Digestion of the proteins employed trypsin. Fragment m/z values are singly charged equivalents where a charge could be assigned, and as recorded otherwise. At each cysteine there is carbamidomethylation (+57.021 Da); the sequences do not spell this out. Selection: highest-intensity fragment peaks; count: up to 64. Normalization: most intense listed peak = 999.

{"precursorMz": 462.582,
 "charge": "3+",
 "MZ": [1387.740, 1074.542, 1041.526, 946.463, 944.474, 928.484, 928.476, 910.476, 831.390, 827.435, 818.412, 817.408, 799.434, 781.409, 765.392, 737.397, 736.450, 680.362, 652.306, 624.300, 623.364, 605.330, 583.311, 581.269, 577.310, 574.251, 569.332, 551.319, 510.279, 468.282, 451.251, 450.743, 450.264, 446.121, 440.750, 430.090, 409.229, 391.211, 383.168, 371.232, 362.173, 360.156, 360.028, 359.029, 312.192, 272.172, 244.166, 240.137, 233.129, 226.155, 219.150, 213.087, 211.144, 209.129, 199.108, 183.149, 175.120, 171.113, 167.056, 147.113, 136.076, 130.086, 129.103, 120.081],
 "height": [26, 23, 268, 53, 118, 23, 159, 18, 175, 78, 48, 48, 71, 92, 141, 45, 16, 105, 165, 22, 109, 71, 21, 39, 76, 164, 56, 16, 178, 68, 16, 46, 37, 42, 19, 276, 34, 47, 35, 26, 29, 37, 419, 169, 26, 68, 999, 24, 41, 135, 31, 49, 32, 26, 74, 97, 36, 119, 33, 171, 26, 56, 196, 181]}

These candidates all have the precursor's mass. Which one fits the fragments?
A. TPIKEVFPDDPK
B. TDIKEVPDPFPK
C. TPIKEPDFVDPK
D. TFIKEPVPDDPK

C = TPIKEPDFVDPK.

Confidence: firm, 99%
Fragment annotation:
120.081 → imm. F
129.103 → y1-H2O
130.086 → y1-NH3
147.113 → y1
171.113 → a2
199.108 → b2
226.155 → y2-H2O
244.166 → y2
312.192 → b3
360.156 → internal PDF
362.173 → internal DFV
371.232 → internal IKE
391.211 → b7++
468.282 → internal PIKE
551.319 → b5-H2O
569.332 → b5
574.251 → internal PDFVD
605.330 → y5
680.362 → internal PIKEPD
781.409 → b7
817.408 → y7
818.412 → y7 iso1
910.476 → b8-H2O
928.476 → b8
1074.542 → y9